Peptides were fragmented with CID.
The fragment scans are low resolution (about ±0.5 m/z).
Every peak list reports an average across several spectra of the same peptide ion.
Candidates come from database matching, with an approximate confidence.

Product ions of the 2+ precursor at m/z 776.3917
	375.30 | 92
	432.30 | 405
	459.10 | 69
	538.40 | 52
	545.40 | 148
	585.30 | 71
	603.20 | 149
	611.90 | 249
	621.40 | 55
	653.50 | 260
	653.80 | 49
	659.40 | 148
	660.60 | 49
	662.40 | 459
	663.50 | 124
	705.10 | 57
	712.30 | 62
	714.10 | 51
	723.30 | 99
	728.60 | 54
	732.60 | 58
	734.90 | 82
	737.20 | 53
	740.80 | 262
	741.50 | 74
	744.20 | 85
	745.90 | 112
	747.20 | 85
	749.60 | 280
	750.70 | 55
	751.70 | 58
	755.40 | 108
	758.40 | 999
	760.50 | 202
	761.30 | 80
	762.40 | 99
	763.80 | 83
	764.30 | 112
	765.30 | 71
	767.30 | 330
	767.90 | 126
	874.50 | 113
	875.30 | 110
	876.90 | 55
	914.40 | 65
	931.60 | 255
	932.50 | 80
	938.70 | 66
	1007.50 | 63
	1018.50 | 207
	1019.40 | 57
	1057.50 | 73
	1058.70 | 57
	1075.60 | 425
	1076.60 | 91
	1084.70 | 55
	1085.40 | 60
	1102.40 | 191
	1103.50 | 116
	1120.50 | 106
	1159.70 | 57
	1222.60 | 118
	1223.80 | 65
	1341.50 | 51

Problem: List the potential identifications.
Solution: EVTFGSGNTNIGSLR [99%]

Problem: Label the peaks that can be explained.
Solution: 375.30 y3+, 432.30 y4+, 545.40 y5+, 659.40 y6+, 760.50 y7+, 874.50 y8+, 931.60 y9+, 1018.50 y10+, 1075.60 y11+, 538.40 y11++, 1222.60 y12+, 611.90 y12++, 662.40 y13++, 621.40 b6+, 1007.50 b10+, 1120.50 b11+, 1057.50 y11-H2O+, 653.50 y13-H2O++, 1159.70 b12-H2O+, 767.30 precursor-H2O++, 660.60 y6+ isotope, 932.50 y9+ isotope, 1019.40 y10+ isotope, 1058.70 y11-H2O+ isotope, 1076.60 y11+ isotope

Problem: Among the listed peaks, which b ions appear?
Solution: b6, b10 and b11.

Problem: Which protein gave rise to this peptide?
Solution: CUE domain-containing protein 3 (cue3, O74485), residues 518 to 532.

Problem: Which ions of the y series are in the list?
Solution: y3, y4, y5, y6, y7, y8, y9, y10, y11, y12 and y13.